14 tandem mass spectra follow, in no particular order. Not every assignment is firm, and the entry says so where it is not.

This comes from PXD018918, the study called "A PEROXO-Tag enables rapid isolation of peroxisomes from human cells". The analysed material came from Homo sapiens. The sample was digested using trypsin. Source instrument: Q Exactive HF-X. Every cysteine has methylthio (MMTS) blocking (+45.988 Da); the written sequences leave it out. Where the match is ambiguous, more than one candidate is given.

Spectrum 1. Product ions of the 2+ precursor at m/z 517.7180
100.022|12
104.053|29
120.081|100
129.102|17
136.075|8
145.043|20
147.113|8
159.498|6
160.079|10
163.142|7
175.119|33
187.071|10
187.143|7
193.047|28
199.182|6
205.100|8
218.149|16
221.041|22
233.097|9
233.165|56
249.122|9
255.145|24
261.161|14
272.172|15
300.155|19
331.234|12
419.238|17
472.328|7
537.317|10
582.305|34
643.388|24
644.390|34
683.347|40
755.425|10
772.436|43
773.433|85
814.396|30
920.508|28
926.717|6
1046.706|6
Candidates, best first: {"ACMTYFPR": "99%"}
Fragment matches:
mz,ion
175.119,y1
272.172,y2
419.238,y3
582.305,y4
683.347,y5
814.396,y6
221.041,b2
255.145,y2-17
193.047,a2
205.100,int MT-28
233.097,int MT
104.053,imm. M
120.081,imm. F
136.075,imm. Y

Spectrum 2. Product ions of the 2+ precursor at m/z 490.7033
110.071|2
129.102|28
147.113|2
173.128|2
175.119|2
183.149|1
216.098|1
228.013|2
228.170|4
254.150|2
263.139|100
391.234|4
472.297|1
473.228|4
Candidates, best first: {"CMVTTDHK": "60%", "none of these": "40%"}
Fragment matches:
mz,ion
147.113,y1
129.102,y1-18
110.071,imm. H

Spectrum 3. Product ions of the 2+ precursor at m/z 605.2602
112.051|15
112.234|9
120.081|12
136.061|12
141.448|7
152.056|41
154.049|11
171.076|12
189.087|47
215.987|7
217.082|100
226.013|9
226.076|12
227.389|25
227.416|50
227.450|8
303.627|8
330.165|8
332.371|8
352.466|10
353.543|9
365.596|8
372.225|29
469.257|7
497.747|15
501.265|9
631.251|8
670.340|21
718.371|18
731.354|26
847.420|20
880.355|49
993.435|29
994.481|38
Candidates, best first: {"SEICTEEPQK": "99%"}
Fragment matches:
mz,ion
372.225,y3
501.265,y4
731.354,y6
880.355,y7
993.435,y8
217.082,b2
330.165,b3
189.087,a2

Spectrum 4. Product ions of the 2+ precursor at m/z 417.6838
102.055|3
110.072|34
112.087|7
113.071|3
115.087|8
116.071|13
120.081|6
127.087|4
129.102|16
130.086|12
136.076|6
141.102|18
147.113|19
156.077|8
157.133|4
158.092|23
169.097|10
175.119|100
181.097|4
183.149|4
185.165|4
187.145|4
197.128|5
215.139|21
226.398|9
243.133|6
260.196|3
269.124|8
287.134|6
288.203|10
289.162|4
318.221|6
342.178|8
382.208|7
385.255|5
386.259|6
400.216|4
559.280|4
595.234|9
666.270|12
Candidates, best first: {"APASCPSR": "90%"}
Fragment matches:
mz,ion
175.119,y1
595.234,y5
666.270,y6
169.097,b2
158.092,y1-17
342.178,y3-17
141.102,a2
112.087,imm. R-17

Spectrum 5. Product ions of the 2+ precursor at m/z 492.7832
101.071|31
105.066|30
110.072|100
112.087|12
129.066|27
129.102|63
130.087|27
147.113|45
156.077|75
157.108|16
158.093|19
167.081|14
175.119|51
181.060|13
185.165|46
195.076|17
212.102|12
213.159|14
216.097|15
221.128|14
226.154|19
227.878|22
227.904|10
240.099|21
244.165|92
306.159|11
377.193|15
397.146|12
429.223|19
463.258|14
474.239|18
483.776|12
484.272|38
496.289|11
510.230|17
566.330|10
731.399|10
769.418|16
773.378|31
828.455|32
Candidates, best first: {"RPLEVSQR": "99%"}
Fragment matches:
mz,ion
175.119,y1
731.399,y6
828.455,y7
496.289,b4
157.108,y1-18
158.093,y1-17
483.776,p-18^2+
484.272,p-17^2+
101.071,imm. Q
112.087,imm. R-17

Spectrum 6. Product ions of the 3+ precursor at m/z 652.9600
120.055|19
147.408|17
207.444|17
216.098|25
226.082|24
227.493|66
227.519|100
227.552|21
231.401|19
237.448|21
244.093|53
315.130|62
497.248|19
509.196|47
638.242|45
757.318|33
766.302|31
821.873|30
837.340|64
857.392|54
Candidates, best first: {"NEAIQAAHDAVAQEGQCR": "90%"}
Fragment matches:
mz,ion
509.196,y4
638.242,y5
766.302,y6
837.340,y7
821.873,y15^2+
857.392,y16^2+
244.093,b2
315.130,b3
226.082,b2-18
216.098,a2

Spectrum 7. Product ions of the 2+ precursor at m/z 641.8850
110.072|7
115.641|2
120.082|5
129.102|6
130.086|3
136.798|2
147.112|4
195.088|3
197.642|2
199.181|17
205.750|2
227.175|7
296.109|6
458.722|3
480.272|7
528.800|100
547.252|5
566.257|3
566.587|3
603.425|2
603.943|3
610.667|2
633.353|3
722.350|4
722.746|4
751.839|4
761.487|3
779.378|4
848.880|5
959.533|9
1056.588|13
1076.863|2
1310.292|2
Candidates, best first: {"LLPPLLQIVCK": "90%"}
Fragment matches:
mz,ion
147.112,y1
296.109,y2
959.533,y8
480.272,y8^2+
1056.588,y9
528.800,y9^2+
227.175,b2
129.102,y1-18
130.086,y1-17
199.181,a2

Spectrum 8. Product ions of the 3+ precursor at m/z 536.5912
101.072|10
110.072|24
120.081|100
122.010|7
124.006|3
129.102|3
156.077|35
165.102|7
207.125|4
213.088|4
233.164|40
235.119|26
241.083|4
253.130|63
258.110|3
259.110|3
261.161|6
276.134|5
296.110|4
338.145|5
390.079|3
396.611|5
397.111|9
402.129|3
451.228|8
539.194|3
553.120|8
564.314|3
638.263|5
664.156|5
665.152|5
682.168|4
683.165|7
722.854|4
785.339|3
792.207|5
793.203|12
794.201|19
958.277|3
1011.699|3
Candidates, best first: {"HAELIASTFVDQCK": "99%"}
Fragment matches:
mz,ion
296.110,y2
539.194,y4
638.263,y5
785.339,y6
338.145,b3
451.228,b4
564.314,b5
129.102,y1-18
101.072,imm. Q
110.072,imm. H
120.081,imm. F

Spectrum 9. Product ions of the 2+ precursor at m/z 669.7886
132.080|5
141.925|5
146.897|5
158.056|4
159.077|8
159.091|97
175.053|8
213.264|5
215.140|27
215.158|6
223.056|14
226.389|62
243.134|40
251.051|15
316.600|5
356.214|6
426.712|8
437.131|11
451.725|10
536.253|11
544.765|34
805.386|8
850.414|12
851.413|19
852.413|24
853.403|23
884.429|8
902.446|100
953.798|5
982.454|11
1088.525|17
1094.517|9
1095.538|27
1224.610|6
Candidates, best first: {"TCWPTDLEEAK": "90%"}
Fragment matches:
mz,ion
805.386,y7
902.446,y8
451.725,y8^2+
1088.525,y9
544.765,y9^2+
251.051,b2
437.131,b3
884.429,y8-18
536.253,y9-17^2+
223.056,a2
215.140,int LE-28
243.134,int LE
159.091,imm. W

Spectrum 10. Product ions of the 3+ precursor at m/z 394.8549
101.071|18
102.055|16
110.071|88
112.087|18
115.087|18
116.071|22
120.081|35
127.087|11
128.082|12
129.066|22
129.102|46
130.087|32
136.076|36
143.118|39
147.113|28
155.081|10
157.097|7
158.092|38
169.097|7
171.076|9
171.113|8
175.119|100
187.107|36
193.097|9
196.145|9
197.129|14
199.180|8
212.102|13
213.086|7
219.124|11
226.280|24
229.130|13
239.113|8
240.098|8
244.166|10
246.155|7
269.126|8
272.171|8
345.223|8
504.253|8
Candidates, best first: {"QQPPGNEADAR": "60%", "none of these": "40%"}
Fragment matches:
mz,ion
175.119,y1
246.155,y2
158.092,y1-17
239.113,b2-18
240.098,b2-17
101.071,a1
229.130,a2
269.126,int PGN
102.055,imm. E
112.087,imm. R-17

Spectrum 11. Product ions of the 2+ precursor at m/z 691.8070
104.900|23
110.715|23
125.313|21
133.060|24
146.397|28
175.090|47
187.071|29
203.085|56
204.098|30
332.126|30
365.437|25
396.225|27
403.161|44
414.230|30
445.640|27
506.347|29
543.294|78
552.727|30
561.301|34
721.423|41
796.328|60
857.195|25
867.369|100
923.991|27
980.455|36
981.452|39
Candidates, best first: {"AMEALATAEQACK": "90%"}
Fragment matches:
mz,ion
796.328,y7
867.369,y8
980.455,y9
203.085,b2
332.126,b3
403.161,b4
175.090,a2
981.452,y9 iso1

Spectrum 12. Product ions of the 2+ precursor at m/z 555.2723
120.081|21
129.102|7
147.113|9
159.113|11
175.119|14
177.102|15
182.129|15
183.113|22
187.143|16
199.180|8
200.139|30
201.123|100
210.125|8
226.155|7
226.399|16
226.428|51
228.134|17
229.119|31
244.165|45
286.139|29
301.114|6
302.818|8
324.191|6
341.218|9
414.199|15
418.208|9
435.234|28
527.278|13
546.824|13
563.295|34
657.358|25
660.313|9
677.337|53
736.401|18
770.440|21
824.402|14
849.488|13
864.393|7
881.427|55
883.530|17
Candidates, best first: {"DLGFNGAPYR": "99%"}
Fragment matches:
mz,ion
175.119,y1
435.234,y3
563.295,y5
677.337,y6
824.402,y7
881.427,y8
229.119,b2
286.139,b3
418.208,y3-17
660.313,y6-17
864.393,y8-17
201.123,a2
120.081,imm. F

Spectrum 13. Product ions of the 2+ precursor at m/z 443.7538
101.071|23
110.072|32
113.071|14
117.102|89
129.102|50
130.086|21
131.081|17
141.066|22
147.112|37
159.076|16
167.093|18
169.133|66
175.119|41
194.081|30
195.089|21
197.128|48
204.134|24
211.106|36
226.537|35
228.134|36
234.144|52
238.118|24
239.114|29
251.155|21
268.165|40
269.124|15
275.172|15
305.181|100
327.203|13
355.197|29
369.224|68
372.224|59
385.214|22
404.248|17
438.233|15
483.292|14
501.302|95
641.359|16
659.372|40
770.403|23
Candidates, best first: {"VQGTPVASK": "99%"}
Fragment matches:
mz,ion
147.112,y1
234.144,y2
305.181,y3
404.248,y4
501.302,y5
251.155,y5^2+
659.372,y7
228.134,b2
129.102,y1-18
130.086,y1-17
483.292,y5-18
641.359,y7-18
770.403,y8-17
385.214,y8-18^2+
211.106,b2-17
268.165,int PVA
355.197,int GTPV
101.071,imm. Q

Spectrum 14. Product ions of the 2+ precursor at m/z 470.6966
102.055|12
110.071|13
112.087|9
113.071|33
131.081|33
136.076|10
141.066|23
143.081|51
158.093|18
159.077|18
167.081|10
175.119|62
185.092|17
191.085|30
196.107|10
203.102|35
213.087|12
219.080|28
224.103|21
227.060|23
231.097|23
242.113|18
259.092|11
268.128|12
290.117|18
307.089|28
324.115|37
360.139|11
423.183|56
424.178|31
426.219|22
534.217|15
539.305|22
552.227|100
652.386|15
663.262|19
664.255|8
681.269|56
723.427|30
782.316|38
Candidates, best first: {"GTTEEVCR": "99%"}
Fragment matches:
mz,ion
175.119,y1
324.115,y2
423.183,y3
552.227,y4
681.269,y5
782.316,y6
159.077,b2
158.093,y1-17
307.089,y2-17
534.217,y4-18
663.262,y5-18
141.066,b2-18
242.113,b3-18
131.081,a2
185.092,int TT-18
203.102,int TT
213.087,int TE-18
231.097,int TE
259.092,int EE
360.139,int TEE
102.055,imm. E
112.087,imm. R-17